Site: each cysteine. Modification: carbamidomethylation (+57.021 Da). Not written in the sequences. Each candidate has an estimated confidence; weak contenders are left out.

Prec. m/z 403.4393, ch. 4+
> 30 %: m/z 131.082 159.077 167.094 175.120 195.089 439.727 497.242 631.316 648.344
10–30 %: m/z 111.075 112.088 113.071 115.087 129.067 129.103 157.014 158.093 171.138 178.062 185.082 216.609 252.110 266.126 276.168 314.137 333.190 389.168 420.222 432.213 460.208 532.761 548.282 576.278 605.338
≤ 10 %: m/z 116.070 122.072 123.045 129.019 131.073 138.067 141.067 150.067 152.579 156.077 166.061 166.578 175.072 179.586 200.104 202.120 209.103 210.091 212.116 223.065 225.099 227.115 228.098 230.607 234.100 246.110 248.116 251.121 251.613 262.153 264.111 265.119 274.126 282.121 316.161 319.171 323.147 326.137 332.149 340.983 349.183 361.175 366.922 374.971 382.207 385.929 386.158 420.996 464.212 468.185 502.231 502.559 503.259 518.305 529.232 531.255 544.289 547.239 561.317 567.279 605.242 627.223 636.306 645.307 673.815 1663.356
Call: AGHGHSADSSRQSGTR [99%]
PTMs: none; Chemical formula: C61H99N27O25; Precursor mass error: -1.5 ppm; Share of listed intensity explained: 35%; Cleavages seen: 12 of 15; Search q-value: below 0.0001; Source protein: Filaggrin (FLG, P20930); Order taken from the database: A1-G2, S9-R11
Peaks accounted for:
R-NH3 immonium: 112.088
b2: 129.067
y1-NH3: 158.093
y1: 175.120
int SGT-H2O: 228.098
b5^2: 230.607
int SGT: 246.110
b3-H2O: 248.116
int GHG: 252.110
int GHS-H2O: 264.111
b6-H2O^2: 265.119
b3: 266.126
b6^2: 274.126
y2: 276.168
int GHS: 282.121
y3-NH3: 316.161
b4: 323.147
int HGH: 332.149
y3: 333.190
int GHGH: 389.168
y4: 420.222
a5: 432.213
y8^2: 439.727
b5: 460.208
y9^2: 497.242
b6-H2O: 529.232
y5-NH3: 531.255
y10^2: 532.761
b6: 547.239
y5: 548.282
y11^2: 576.278

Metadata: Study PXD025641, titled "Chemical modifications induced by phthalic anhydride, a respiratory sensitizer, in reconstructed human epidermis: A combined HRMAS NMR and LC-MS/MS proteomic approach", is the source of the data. The sample comes from Homo sapiens. The sample: material: reconstructed human epidermis; treatment: phthalic anhydride (13C). Proteins were digested with trypsin. The spectra were recorded on Q Exactive HF.